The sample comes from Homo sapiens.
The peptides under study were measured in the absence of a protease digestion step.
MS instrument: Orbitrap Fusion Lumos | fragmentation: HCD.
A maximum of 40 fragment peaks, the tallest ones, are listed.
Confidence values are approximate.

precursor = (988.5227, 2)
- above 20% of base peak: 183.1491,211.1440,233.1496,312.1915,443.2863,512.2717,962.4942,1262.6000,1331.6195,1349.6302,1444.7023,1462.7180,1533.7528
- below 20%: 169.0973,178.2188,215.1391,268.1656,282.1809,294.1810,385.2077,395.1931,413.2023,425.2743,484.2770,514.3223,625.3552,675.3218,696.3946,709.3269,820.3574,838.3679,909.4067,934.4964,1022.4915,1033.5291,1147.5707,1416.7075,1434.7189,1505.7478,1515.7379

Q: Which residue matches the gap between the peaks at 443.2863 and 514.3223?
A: The spacing comes out at 71.0360. That corresponds to alanine (A), residue mass 71.0371.

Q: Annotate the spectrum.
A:
233.1496,y2
443.2863,y4
514.3223,y5
413.2023,b4
512.2717,b5
625.3552,b6
696.3946,b7
962.4942,b9
1033.5291,b10
1147.5707,b11
1262.6000,b12
1349.6302,b13
675.3218,b13++
1462.7180,b14
1533.7528,b15
215.1391,y2-H2O
425.2743,y4-H2O
395.1931,b4-H2O
1331.6195,b13-H2O
1444.7023,b14-H2O
1515.7379,b15-H2O
385.2077,a4
484.2770,a5
934.4964,a9
1434.7189,a14
169.0973,AP internal
183.1491,PI-CO internal
211.1440,PI internal
282.1809,LAP internal
294.1810,PIT-H2O internal
312.1915,PIT internal

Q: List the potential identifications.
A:
  [-17.0265]-QSTLVIAEHANDSLAPITL	very high, 99%

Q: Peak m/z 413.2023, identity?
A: mz=413.2023; ion=b4; description=the first 4 residues (QSTL), charge 1+